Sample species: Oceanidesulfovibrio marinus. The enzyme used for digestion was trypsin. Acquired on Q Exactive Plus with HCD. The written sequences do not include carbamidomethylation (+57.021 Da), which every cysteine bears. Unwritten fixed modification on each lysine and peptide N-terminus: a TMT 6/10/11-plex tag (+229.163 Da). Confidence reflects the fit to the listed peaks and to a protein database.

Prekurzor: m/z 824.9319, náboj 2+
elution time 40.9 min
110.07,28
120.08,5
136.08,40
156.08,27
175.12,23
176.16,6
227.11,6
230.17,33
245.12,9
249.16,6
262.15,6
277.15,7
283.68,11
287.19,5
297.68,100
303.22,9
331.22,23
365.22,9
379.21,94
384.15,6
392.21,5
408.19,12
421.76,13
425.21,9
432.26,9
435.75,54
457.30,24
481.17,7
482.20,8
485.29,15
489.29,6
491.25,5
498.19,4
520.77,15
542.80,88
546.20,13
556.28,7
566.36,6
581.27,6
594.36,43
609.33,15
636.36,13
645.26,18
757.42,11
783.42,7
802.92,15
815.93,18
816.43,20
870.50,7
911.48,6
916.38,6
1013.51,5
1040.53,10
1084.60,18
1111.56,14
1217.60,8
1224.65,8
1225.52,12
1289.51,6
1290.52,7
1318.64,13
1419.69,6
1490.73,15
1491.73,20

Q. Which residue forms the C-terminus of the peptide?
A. Residue: arginine (R).

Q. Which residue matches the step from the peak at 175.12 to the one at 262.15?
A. A gap of 87.03 fits serine (S), residue mass 87.03.

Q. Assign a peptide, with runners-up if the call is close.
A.
* TTGFFQEAIYSR, 99%

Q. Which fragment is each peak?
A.
120.08	imm F
136.08	imm Y
175.12	y1
230.17	intact tag
245.12	y2-NH3
262.15	y2
303.22	a1
331.22	b1
408.19	y3-NH3
425.21	y3
432.26	b2
489.29	b3
609.33	y5
636.36	b4
783.42	b5
815.93	prec-H2O++
816.43	prec-H2O++ M+1
911.48	b6
1013.51	y8
1040.53	b7
1111.56	b8
1217.60	y10
1224.65	b9
1318.64	y11

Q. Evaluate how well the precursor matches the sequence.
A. Compared with the calculated m/z (824.9303), the error amounts to +2.0 ppm.

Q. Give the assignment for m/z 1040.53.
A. Ion: b7. m/z: 1040.53. Corresponds to the first 7 residues (TTGFFQE), charge 1+.

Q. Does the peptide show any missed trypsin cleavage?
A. None.

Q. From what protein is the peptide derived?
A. Glycine betaine/L-proline ABC transporter substrate-binding protein ProX (proX, A0A6P1ZF96), residues 42 to 53.